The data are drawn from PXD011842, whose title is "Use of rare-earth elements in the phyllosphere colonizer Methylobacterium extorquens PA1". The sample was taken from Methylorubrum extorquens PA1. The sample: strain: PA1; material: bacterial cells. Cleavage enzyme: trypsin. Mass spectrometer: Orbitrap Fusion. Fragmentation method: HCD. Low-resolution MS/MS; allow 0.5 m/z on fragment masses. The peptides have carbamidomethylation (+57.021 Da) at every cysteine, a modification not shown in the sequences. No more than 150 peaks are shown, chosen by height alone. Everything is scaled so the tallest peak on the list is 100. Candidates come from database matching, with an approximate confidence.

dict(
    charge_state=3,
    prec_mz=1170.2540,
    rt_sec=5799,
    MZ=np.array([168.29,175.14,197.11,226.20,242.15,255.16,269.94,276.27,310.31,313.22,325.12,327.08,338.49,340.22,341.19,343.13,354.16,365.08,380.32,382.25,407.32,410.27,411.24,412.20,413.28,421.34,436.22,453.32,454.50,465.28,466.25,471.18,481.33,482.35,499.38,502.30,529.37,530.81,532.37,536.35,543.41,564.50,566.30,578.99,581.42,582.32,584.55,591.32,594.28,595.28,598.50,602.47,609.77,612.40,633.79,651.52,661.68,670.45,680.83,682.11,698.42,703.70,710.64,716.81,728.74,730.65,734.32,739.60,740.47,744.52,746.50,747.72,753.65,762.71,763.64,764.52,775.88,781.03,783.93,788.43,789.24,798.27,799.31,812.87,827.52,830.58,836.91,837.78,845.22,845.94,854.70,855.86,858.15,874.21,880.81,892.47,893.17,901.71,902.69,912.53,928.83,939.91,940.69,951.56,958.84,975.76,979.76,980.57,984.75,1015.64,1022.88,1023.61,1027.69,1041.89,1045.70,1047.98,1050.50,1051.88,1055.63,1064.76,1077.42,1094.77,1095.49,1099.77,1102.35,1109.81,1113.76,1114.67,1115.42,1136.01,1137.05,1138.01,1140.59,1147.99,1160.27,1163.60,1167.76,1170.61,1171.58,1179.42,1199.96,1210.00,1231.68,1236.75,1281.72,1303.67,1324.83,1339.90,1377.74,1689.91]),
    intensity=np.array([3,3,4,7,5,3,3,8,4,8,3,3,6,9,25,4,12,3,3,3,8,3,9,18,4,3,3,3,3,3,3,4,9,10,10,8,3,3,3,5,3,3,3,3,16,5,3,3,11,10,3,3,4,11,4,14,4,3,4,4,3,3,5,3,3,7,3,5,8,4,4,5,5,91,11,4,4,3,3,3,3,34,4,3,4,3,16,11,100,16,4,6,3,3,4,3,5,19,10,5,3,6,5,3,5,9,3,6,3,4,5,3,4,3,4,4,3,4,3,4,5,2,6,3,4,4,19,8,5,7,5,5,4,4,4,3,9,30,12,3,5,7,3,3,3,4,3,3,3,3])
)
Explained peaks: 276.27 y(2) | 407.32 y(3) | 536.35 y(4) | 651.52 y(5) | 980.57 y(8) | 1236.75 y(11) | 845.22 y(16)^2 | 901.71 y(17)^2 | 341.19 b(4) | 412.20 b(5) | 499.38 b(6) | 612.40 b(7) | 740.47 b(8) | 1113.76 b(11) | 1281.72 b(13) | 762.71 b(16)^2 | 798.27 b(17)^2 | 481.33 b(6)-18 | 482.35 b(6)-17 | 313.22 a(4) | 413.28 b(5) iso1
Proposed peptide: (-17.03)-QSAAASLKPFEPAGQGALLPGANLQGASEIDEMTR, 99%
Modified residues: cyclisation to pyroglutamate on the N-terminus | Molecular formula: C151H242N42O52S | Calculated monoisotopic mass: 3507.7304 Da | Precursor mass error: +2.8 ppm | Explained intensity: 40% | Backbone bonds with an ion: 17 of 34 | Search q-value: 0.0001